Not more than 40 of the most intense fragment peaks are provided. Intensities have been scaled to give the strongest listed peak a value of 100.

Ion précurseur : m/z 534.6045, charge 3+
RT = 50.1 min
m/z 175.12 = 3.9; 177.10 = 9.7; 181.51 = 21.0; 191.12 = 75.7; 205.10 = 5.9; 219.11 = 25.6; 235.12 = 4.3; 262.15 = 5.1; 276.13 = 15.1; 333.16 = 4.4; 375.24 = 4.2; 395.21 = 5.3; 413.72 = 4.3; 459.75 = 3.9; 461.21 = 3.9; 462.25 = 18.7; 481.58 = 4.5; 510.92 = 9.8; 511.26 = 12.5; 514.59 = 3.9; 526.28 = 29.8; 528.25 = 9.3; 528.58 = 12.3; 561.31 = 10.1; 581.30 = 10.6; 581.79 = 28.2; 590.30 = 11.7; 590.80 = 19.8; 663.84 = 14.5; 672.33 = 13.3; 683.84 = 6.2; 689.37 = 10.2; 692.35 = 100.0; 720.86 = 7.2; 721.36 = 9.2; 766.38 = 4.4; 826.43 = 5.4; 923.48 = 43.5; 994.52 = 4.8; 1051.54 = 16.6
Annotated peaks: 175.12 y1 | 177.10 int. FG-CO | 191.12 a2 | 205.10 int. FG | 219.11 b2 | 235.12 int. PH | 262.15 y2 | 276.13 b3 | 333.16 int. GFQ | 375.24 y3 | 413.72 y6 2+ | 462.25 y7 2+ | 510.92 y13 3+ | 511.26 y13 3+ isotope | 526.28 y9 2+ | 561.31 y4 | 581.30 y10-H2O 2+ | 581.79 y10-NH3 2+ | 590.30 y10 2+ | 663.84 y11 2+ | 683.84 y12-NH3 2+ | 689.37 y5 | 692.35 y12 2+ | 826.43 y6 | 923.48 y7 | 994.52 y8 | 1051.54 y9
First choice: AFGFQGAPHQWISR, high, 99%
Modified residues: none; Formula: C75H104N22O18; Monoisotopic mass: 1600.7899 Da; Precursor mass error: +1.1 ppm; Explained intensity: 81%; Bonds covered: 13 of 13; Neutral mass: 1600.792 Da

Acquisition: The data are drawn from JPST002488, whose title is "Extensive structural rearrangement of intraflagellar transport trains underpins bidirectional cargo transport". Species of origin: Chlamydomonas reinhardtii. Experimental condition: strain: CC-4422 (dhc1b-3, mt+); genotype: dhc1b-3 temperature-sensitive dynein-2 heavy chain mutant; material: cilia; treatment: 34 °C for 10 hours, in situ DSSO cross-linking; medium: Tris-acetate-phosphate (TAP); extract: DSSO cross-linked peptides, size exclusion chromatography fraction; fraction: SEC B12. Cleavage enzyme: trypsin. Instrument: Orbitrap Eclipse.